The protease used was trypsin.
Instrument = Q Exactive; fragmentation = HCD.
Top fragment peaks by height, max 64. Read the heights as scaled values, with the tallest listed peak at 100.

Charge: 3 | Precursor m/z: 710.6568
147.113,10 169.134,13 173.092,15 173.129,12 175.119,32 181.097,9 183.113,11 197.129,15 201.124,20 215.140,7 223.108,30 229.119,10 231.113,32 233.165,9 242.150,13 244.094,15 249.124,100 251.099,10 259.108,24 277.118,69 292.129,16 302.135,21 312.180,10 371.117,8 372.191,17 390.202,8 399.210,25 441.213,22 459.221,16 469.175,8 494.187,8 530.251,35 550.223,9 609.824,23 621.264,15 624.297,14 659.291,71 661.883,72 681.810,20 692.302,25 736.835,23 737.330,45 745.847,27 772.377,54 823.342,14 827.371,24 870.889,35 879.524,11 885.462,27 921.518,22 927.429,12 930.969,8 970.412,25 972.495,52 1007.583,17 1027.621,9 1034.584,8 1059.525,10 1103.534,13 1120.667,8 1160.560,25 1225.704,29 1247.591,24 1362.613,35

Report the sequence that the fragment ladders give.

At charge 3+, a precursor m/z of 710.6568 gives a neutral mass of 2128.949 Da.

In the y series, reading runs from the C-terminus and begins at water plus a proton (19.018):
y1 175.119: +156.101 = R
y2 312.180: +137.061 = H
y3 399.210: +87.030 = S
y4 530.251: +131.041 = M
y5 659.291: +129.040 = E
y6 772.377: +113.086 = L/I
y7 885.462: +113.085 = L/I
y8 972.495: +87.033 = S
y9 1103.534: +131.039 = M
y10 1160.560: +57.026 = G
y11 1247.591: +87.031 = S
y12 1362.613: +115.022 = D
From the last y ion up to MH+: 767.34 = a gap, not read here

In the b series, reading runs from the N-terminus and begins at a proton (1.007):
b2 277.118: +276.111 = a gap that could be E + F
b3 390.202: +113.084 = L/I
b ion 970.412: +580.210 = a gap, not read here

From b 390.202, y 1362.613 and the neutral mass: 378.15 = a gap, not read here

Result: <276.111>L<378.15>DSGMSLLEMSHR, incomplete where a mass is shown. L is written for L/I.

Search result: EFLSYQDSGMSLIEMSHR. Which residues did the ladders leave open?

276.111 Da is EF, whose residues add up to 276.111.
378.15 Da is SYQ, whose residues add up to 378.154.
Its calculated mass is 2128.956 Da, and the precursor gives 2128.949.

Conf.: 99%
Peak assignments: int LS-28 = 173.13, y1 = 175.12, int LS-18 = 183.11, int LS = 201.12, int QD = 244.09, a2 = 249.12, b2-18 = 259.11, b2 = 277.12, int YQ = 292.13, y2 = 312.18, b3-18 = 372.19, b3 = 390.20, y3 = 399.21, b4-18 = 459.22, int SYQD = 494.19, y4 = 530.25, y11^2 = 624.30, y5 = 659.29, y12^2 = 681.81, y13-18^2 = 736.84, y13-17^2 = 737.33, y13^2 = 745.85, y6 = 772.38, y14^2 = 827.37, y15^2 = 870.89, y7 = 885.46, y16^2 = 927.43, b8 = 970.41, y8 = 972.50, y9 = 1103.53, y10 = 1160.56, y11 = 1247.59, y12 = 1362.61